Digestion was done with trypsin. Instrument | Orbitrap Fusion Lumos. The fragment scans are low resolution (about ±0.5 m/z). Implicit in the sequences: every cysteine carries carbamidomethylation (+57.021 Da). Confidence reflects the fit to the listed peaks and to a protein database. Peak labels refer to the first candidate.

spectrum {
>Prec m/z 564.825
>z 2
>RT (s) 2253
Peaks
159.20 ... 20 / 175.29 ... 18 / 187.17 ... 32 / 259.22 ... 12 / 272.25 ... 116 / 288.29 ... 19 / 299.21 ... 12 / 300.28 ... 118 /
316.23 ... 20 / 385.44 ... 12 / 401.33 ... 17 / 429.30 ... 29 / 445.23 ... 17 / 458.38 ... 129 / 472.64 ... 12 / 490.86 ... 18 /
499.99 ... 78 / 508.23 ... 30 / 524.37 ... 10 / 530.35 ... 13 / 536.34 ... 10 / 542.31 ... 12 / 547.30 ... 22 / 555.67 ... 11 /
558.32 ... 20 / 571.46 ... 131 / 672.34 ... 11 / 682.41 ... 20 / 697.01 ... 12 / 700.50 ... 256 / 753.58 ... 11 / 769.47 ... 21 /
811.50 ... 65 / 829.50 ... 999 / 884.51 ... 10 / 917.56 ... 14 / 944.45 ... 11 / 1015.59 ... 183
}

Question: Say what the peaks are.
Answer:
- 288.29: y2+
- 458.38: y4+
- 571.46: y5+
- 700.50: y6+
- 829.50: y7+
- 1015.59: y8+
- 508.23: y8++
- 300.28: b2+
- 429.30: b3+
- 558.32: b4+
- 811.50: y7-H2O+
- 272.25: a2+
- 159.20: imm. W

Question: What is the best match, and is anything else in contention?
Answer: LWEELGLIR [high, 99%]

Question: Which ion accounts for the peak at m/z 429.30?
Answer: At m/z 429.30 the ion is b3+, which denotes the first 3 residues (LWE), charge 1+.